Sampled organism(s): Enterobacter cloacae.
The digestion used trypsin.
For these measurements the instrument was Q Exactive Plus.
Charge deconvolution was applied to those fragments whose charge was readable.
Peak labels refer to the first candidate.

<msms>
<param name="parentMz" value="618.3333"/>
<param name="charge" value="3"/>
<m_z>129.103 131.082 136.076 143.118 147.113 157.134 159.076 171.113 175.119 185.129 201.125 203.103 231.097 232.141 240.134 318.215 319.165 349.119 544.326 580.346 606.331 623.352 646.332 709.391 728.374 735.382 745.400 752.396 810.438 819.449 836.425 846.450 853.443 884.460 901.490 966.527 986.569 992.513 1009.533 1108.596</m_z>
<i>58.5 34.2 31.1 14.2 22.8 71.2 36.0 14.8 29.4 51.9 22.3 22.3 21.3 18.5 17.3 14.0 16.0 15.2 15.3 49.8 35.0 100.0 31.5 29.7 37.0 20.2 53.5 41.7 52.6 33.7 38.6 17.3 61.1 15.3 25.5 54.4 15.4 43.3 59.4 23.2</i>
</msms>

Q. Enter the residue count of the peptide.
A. Length: 17 residues.

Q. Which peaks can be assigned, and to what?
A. 147.11 -> y1 | 318.22 -> y2 | 623.35 -> y5 | 752.40 -> y6 | 853.44 -> y7 | 1009.53 -> y9 | 1108.60 -> y10 | 185.13 -> b2 | 646.33 -> b6 | 745.40 -> b7 | 901.49 -> b9 | 129.10 -> y1-H2O | 606.33 -> y5-NH3 | 836.43 -> y7-NH3 | 992.51 -> y9-NH3 | 728.37 -> b7-NH3 | 884.46 -> b9-NH3 | 157.13 -> a2 | 201.13 -> internal-VT | 203.10 -> internal-TE-CO | 231.10 -> internal-TE | 349.12 -> internal-NSM(+15.99)

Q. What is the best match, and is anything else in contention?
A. ALLNSM(+15.99)VVGVTEGFTK(+43.01)K
Match probability: 90%

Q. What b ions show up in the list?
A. b2, b6, b7 and b9.